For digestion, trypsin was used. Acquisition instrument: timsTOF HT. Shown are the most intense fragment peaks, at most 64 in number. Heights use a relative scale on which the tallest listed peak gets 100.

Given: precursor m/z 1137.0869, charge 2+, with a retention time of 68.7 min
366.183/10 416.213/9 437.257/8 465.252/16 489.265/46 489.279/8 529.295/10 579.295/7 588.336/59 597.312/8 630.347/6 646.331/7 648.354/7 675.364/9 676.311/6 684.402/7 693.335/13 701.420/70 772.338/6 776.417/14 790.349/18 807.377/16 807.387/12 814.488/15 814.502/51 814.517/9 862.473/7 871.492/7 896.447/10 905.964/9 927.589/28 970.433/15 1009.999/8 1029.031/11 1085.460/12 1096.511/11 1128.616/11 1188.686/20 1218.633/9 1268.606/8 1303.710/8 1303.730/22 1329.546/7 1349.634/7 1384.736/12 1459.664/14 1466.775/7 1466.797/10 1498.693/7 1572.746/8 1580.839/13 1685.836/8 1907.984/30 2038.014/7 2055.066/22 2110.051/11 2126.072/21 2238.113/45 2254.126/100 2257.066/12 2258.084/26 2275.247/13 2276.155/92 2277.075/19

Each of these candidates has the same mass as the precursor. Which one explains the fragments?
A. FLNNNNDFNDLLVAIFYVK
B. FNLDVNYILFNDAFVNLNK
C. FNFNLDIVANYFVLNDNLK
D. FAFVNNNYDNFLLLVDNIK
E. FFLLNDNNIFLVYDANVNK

D, namely FAFVNNNYDNFLLLVDNIK. For the b and y ions, the match counts are 1 for A, 1 for B, 2 for C, 22 for D and 2 for E.

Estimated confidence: 99%
Peak assignments:
- y6, 701.420
- y5, 588.336
- y7, 814.502
- y4, 489.265
- y16, 1907.984
- y8, 927.589
- y11, 1303.730
- y17, 2055.066
- y18, 2126.072
- y10, 1188.686
- b7-17, 790.349
- b4, 465.252
- b7, 807.377
- b8, 970.433
- b12, 1459.664
- y13, 1580.839
- b6, 693.335
- b9, 1085.460
- b18-17, 2110.051
- y15-17(2+), 896.447
- b3, 366.183
- y12, 1466.797
- b14, 1685.836
- b13, 1572.746
- a4, 437.257
- b11-17, 1329.546
- y6-17, 684.402
- b5, 579.295
- y17-17, 2038.014
- b6-17, 676.311
Probable co-eluting peptide: TNSIITFTETAGNNNDIFFR [z=2] - b4 416.213, b5 529.295, b6 630.347, y9 1096.511, y11 1268.606, y13 1498.693